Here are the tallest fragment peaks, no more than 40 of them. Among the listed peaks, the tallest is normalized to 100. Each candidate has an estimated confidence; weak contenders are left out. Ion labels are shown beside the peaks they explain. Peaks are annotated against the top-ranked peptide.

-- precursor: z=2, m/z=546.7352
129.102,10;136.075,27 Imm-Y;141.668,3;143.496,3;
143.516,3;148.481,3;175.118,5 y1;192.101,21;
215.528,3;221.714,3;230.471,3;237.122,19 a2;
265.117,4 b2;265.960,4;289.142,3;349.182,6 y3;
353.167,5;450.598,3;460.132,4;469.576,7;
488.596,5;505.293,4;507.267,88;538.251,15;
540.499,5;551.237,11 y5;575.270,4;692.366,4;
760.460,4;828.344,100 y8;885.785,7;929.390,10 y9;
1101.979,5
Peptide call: YTGGYSDSSR 99%
Mods: none
Theoretical neutral mass: 1091.4520 Da
Mass error: +3.5 ppm
Share of listed intensity explained: 46%
Cleavages seen: 5 of 9
Residues whose order the peaks leave open: G3-Y5, S6-D7

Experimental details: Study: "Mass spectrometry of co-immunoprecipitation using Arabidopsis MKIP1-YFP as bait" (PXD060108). The sample was prepared from Arabidopsis thaliana. Soluble leaf proteins immunoprecipitated with anti-YFP µMACS beads; TCA precipitation, microwave trypsin digestion, optional Phoenix cleanup; nanoAcquity C18 90-min gradient, Q Exactive DDA top12 HCD; MaxQuant. Experimental condition: strain: Col-0; extract: anti-YFP co-immunoprecipitate. Digestion: trypsin. The instrument was Q Exactive. Peaks come from MaxQuant's processed lists, in which most multiply charged fragments are given as 1+.